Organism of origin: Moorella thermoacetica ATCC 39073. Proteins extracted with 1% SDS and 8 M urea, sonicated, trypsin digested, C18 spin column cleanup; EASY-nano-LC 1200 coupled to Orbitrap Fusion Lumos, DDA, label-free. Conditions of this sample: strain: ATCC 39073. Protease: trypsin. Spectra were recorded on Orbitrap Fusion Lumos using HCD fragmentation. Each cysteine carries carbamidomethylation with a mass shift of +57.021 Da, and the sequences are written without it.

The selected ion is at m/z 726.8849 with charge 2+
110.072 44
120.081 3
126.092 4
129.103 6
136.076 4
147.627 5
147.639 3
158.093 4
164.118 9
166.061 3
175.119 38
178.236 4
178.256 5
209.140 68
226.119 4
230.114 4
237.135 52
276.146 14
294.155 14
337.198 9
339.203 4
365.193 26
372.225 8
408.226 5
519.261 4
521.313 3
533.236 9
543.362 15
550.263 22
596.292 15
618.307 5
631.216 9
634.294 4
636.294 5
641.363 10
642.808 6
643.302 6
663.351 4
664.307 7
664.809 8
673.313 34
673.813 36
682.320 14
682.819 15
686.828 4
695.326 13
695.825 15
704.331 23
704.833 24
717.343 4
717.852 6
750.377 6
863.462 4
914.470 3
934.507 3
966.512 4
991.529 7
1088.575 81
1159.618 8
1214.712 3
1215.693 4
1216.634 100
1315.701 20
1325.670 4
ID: HVGAPGALSIPYDR (99%)
Elemental formula: C65H101N19O19 | Calculated mass: 1451.7521 Da | Matched intensity: 60% | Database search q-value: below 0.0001 | Observed mass: 1451.755 Da
Fragment annotation: 110.07 -> immonium H, 136.08 -> immonium Y, 158.09 -> y1-NH3, 175.12 -> y1, 209.14 -> a2, 226.12 -> GAP internal, 237.14 -> b2, 276.15 -> b3-H2O, 294.16 -> b3, 337.20 -> a4, 339.20 -> PGAL internal, 365.19 -> b4, 519.26 -> b6, 533.24 -> y4-NH3, 550.26 -> y4, 663.35 -> y5, 750.38 -> y6, 863.46 -> y7, 934.51 -> y8, 991.53 -> y9, 1088.58 -> y10, 1159.62 -> y11, 1216.63 -> y12, 1315.70 -> y13